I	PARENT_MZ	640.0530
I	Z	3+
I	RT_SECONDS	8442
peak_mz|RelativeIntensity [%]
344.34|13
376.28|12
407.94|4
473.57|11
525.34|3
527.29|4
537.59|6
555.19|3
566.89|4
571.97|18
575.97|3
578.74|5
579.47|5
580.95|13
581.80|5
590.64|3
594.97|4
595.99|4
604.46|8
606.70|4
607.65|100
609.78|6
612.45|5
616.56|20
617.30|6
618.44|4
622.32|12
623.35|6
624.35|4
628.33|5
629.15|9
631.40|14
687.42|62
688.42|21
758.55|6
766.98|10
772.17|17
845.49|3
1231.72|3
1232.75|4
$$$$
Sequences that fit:
1. (+229.16)-FALASLLQSAPDVK(+229.16), probability 90%
PTMs: a TMT 6/10/11-plex tag on the N-terminus and a TMT 6/10/11-plex tag on K14
Formula: C83[13C]8H150N18[15N]2O24
Theoretical neutral mass: 1917.1341 Da
Matched intensity: 68%
Cleavages seen: 5 of 13
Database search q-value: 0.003
Taxon: Homo sapiens
Precursor neutral mass: 1917.137 Da
Stretches of unproven order: F1-L7, P11-V13
Labelled peaks: {"344.34": "y4++", "376.28": "y1", "473.57": "b7++", "537.59": "b8++", "571.97": "b9-H2O++", "580.95": "b9++", "607.65": "b10-H2O++", "616.56": "b10++", "687.42": "y4", "688.42": "y4 isotope", "758.55": "y5", "772.17": "b13++", "845.49": "y6", "1231.72": "b10"}

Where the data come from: Sample from Homo sapiens. Sample conditions: fraction: 17. The proteins were cleaved with trypsin. Fragmentation: CID; instrument: Orbitrap Fusion Lumos. Fragment m/z values are accurate only to about 0.5.